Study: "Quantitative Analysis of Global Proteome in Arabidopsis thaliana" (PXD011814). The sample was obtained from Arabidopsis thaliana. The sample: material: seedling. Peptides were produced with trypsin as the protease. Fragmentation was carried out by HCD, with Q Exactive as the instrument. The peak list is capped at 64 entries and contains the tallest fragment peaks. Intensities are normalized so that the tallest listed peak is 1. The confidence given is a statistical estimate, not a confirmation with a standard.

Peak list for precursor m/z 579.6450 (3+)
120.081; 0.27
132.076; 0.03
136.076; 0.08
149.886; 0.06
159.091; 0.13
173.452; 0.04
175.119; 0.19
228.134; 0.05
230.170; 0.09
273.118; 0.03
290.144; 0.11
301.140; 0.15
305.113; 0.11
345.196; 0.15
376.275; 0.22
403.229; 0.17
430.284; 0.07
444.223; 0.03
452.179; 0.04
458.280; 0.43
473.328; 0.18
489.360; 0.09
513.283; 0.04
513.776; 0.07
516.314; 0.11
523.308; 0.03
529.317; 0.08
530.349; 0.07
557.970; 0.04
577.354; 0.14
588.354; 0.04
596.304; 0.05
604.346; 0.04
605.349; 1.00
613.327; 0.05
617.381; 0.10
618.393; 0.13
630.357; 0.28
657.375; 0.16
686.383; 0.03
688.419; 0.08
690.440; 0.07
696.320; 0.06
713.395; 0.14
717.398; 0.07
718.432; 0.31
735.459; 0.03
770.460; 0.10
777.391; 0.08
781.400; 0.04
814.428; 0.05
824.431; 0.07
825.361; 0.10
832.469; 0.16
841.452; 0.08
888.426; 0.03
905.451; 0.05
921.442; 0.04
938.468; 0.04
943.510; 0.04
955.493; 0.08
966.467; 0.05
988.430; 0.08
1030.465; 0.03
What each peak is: 175.119 y1 | 290.144 y2 | 403.229 y3 | 516.314 y4 | 630.357 y5 | 777.391 y6 | 905.451 y7 | 345.196 b1 | 458.280 b2 | 605.349 b3 | 718.432 b4 | 832.469 b5 | 273.118 y2-17 | 613.327 y5-17 | 713.395 y6-64 | 841.452 y7-64 | 888.426 y7-17 | 444.223 y7-18^2+ | 955.493 y8-64 | 943.510 b6-17 | 430.284 a2 | 577.354 a3 | 690.440 a4 | 228.134 int IN | 120.081 Imm-F | 230.170 whole tag
Possible sequences:
  [TMT6plex]-DLFINQM[Oxidation]NLLDR	confident, 99%
Monoisotopic mass: 1735.9130 Da | Error: +0.1 ppm | Bonds covered: 11 of 11 | Neutral mass: 1735.913 Da